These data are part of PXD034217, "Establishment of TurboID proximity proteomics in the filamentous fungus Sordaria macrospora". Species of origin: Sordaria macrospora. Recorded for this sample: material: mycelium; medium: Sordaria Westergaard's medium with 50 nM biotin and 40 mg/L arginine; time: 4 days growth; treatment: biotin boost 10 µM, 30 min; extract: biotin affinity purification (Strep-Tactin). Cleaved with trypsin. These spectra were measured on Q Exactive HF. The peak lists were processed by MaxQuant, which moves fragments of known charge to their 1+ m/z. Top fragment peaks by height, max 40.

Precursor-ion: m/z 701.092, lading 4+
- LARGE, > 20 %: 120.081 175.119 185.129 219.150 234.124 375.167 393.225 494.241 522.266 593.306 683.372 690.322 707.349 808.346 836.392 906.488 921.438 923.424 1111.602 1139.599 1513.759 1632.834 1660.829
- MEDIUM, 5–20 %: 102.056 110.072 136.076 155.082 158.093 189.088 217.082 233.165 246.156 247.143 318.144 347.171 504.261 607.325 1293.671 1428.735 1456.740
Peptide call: IAVEHGAQMIH[+57.0215]PGYGFLSENAEFAR (long shot); alternatively IAVEH[+57.0215]GAQMIHPGYGFLSENAEFAR (long shot); alternatively IAVEHGAQM[+57.0215]IHPGYGFLSENAEFAR (long shot)
Neutral mass: 2800.339 Da
Annotated peaks (best match): 102.06 imm E | 110.07 imm H | 120.08 imm F | 136.08 imm Y | 155.08 int PG | 158.09 y1-NH3 | 175.12 y1 | 185.13 b2 | 189.09 int SE-CO | 217.08 int SE | 246.16 y2 | 318.14 int PGY | 375.17 int PGYG | 393.23 y3 | 504.26 y4-H2O | 522.27 y4 | 593.31 y5 | 607.33 b6 | 690.32 y6-NH3 | 707.35 y6 | 836.39 y7 | 923.42 y8